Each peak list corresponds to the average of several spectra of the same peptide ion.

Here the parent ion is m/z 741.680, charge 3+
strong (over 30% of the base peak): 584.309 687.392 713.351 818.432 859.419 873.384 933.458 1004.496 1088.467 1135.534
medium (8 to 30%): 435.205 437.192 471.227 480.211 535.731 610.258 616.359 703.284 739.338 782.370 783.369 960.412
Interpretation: HVYAIEC[+57.0215]SQMADMAQEIVK
P(correct): 99%
Modifications: carbamidomethylation on C7
Monoisotopic mass: 2222.0170 Da
Cleavages seen: 11 of 18
Order not shown by the fragments: H1-A4, Q15-K19
Labelled peaks: 437.192 [b7++], 471.227 [b4+], 535.731 [b9-H2O++], 584.309 [b5+], 610.258 [b10++], 616.359 [y5+], 687.392 [y6+], 703.284 [b12++], 713.351 [b6+], 818.432 [y7+], 873.384 [b7+], 933.458 [y8+], 960.412 [b8+], 1004.496 [y9+], 1088.467 [b9+], 1135.534 [y10+]

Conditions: The sample was sourced from Zea mays. Fragment ions were generated by CID.